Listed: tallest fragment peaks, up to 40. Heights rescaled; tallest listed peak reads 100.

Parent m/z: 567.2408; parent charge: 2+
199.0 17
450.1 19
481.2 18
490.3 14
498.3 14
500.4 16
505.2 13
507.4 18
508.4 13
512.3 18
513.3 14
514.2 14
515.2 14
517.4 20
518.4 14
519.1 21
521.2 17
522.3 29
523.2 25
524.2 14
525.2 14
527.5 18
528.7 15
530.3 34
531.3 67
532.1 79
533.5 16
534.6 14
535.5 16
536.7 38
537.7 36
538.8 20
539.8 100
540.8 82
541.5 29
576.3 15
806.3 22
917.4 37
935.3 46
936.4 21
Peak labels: 576.3 y4; 806.3 y6 +TE; 935.3 y7 +E; 199.0 b2 +VV; 936.4 y7 isotope
ID: VVETEDAY(+79.97)K
Reliability: high
Other contenders: n/a
Mass error: -1.7 ppm | Explained intensity: 11% | Source protein: Ras-related protein Rab-35 (RAB35, Q15286) | Protein positions: 129-137 | Precursor neutral mass: 1132.467 Da | Order not fixed by the main ion series: T4-E5, D6-K9

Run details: Sample organism: Homo sapiens. The study identifies direct substrates of the tyrosine phosphatase SHP2 (PTPN11) by combining three phosphoproteomic experiments in SHP2-knockout HEK293 cells re-expressing wild-type or substrate-trapping (C459S/D425A) SHP2 after EGF stimulation. The experiments are pull-down of the trapping mutant complex, global phosphotyrosine profiling, and an in vitro dephosphorylation assay of vanadate-released trapped substrates. DOK1 pull-downs were used for validation. Sample details: strain: HEK293 SHP2 knockout; material: cells; genotype: wild-type SHP2; treatment: EGF; extract: global, PT66 phosphotyrosine antibody and PolyMAC enrichment. The digesting enzyme was trypsin. Precursors were fragmented using CID; instrument: LTQ Orbitrap Velos. MS2 resolution: low (0.5 m/z tolerance).